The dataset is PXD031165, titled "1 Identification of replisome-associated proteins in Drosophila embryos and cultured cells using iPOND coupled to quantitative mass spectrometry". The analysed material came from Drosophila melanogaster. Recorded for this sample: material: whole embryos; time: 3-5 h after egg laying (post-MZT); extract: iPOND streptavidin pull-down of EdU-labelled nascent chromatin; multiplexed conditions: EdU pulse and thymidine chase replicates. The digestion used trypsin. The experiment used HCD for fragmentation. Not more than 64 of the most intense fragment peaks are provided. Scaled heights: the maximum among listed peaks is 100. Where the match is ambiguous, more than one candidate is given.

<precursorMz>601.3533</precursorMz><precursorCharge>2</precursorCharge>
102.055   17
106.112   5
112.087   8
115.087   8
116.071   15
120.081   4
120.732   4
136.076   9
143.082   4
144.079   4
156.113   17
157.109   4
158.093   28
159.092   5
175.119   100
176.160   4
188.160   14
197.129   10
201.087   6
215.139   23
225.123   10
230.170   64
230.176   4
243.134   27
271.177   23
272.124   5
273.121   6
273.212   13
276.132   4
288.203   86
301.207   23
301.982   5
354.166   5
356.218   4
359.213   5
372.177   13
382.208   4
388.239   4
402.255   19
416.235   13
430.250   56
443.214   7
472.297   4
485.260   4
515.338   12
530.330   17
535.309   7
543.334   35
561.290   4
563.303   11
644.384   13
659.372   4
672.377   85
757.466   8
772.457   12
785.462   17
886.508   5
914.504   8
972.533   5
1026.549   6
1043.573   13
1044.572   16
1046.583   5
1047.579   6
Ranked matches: {"(tmt)-AEIELELR": "near certain"}
Modifications: a TMT 6/10/11-plex tag on the N-terminus
Calculated mass: 1200.6917 Da
Precursor error: +0.3 ppm
Intensity explained: 75%
Backbone bonds with an ion: 7 of 7
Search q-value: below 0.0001
Protein: LD10183p (CG4639, Q8T0D1)
Position in protein: 139-146
Organism: Drosophila melanogaster
Neutral mass: 1200.692 Da
Residues the ladder does not order: none
Identified fragments: y1 +R at 175.119, y2 +L at 288.203, y4 +LE at 530.330, y5 +E at 659.372, y6 +I at 772.457, b1 +(tmt)-A at 301.207, b2 +E at 430.250, b3 +I at 543.334, b4 +E at 672.377, b5 +L at 785.462, b6 +E at 914.504, y1-H2O at 157.109, y1-NH3 at 158.093, y2-NH3 at 271.177, a1 at 273.212, a2 at 402.255, a3 at 515.338, a4 at 644.384, a5 at 757.466, a6 at 886.508, int EI-CO at 215.139, int EI-H2O at 225.123, int EI at 243.134, int EIE-H2O at 354.166, int IEL at 356.218, int EIE at 372.177, int EIEL at 485.260, imm E at 102.055, imm R-NH3 at 112.087, intact tag at 230.170